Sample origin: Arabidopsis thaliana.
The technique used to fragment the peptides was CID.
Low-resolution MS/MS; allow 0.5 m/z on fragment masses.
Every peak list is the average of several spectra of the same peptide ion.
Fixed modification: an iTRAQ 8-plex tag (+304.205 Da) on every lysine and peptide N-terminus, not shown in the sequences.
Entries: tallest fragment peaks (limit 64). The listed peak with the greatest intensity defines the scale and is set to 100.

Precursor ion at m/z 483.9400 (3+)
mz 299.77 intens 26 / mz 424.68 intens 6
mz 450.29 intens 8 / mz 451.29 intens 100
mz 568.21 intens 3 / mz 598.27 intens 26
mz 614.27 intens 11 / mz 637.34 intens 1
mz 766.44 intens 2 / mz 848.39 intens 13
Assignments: y1 +K at 451.29; y2 +F at 598.27; y2++ at 299.77; y3-H2O at 637.34; y4-H2O at 766.44
Possible sequences:
1. MMVEGFK: high
Modifications: only the fixed ones | Formula: C51[13C]14H108N14[15N]2O16S2 | Calculated monoisotopic mass: 1448.7981 Da | Share of listed intensity explained: 79% | Protein match: Glycerate dehydrogenase HPR, peroxisomal (HPR, Q9C9W5) | Position in protein: 183-189 | Taxon: Arabidopsis thaliana | Residues the ladder does not order: M1-G5